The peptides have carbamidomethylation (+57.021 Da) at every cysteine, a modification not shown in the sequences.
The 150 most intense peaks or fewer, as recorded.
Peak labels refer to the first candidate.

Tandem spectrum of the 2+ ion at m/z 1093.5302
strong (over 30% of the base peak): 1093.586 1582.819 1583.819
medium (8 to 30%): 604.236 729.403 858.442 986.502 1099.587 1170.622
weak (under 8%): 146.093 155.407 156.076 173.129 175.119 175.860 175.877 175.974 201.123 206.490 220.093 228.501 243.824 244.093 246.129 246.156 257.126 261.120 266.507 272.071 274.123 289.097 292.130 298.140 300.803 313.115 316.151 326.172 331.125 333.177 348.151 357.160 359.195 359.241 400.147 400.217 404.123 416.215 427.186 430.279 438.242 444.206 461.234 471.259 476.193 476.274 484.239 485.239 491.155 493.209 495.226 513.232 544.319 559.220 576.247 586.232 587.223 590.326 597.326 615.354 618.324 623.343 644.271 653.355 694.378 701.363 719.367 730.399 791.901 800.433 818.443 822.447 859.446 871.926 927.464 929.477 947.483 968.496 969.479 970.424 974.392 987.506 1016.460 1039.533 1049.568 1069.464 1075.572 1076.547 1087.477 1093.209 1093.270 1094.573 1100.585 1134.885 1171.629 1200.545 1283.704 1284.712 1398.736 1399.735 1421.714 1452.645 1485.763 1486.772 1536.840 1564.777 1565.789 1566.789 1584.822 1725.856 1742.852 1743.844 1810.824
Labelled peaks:
- 173.13: a2
- 175.12: y1
- 201.12: b2
- 244.09: internal DQ
- 246.16: y2
- 257.13: internal ANA
- 289.10: internal QC
- 298.14: b3-H2O
- 313.12: internal SDQ-H2O
- 316.15: b3
- 331.13: internal SDQ
- 359.24: y3
- 404.12: internal DQC
- 416.22: a4
- 427.19: b4-NH3
- 430.28: y4
- 444.21: b4
- 484.24: internal PSS(+27.99)LA
- 485.24: internal IQEN
- 491.16: internal SDQC
- 544.32: y5
- 576.25: a5
- 586.23: b5-H2O
- 597.33: internal PSS(+27.99)LAI
- 604.24: b5
- 615.35: y6
- 729.40: y7
- 858.44: y8
- 859.45: y8 iso1
- 871.93: y16²⁺
- 968.50: y9-H2O
- 969.48: y9-NH3
- 986.50: y9
- 987.51: y9 iso1
- 1069.46: b10-H2O
- 1087.48: b10
- 1099.59: y10
- 1100.59: y10 iso1
- 1170.62: y11
- 1171.63: y11 iso1
- 1200.55: b11
- 1283.70: y12
- 1284.71: y12 iso1
- 1398.74: y13
- 1399.74: y13 iso1
- 1485.76: y14
- 1486.77: y14 iso1
- 1565.79: y15-NH3
- 1566.79: y15-NH3 iso1
- 1582.82: y15
- 1583.82: y15 iso1
- 1584.82: y15 iso2
- 1742.85: y16
- 1743.84: y16 iso1
Hits:
1. ISDQCPSS(+27.99)LAIQENANALAR - strong, 85%
Elemental formula: C89H148N28O34S | Protein match: Fructose-bisphosphate aldolase B (Aldob, P00884) | Residues: 154-173 | Organism: Rattus norvegicus

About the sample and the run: Sampled organism(s): Rattus norvegicus. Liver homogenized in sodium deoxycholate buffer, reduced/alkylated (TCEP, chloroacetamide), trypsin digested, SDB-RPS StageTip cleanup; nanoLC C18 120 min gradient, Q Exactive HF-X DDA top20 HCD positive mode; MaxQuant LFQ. Experimental condition: strain: Sprague-Dawley; material: liver; treatment: none (standard diet alone); dose: 0 mg/kg body weight; medium: standard diet; time: 12 weeks. enzyme=trypsin. Precursors were fragmented using HCD.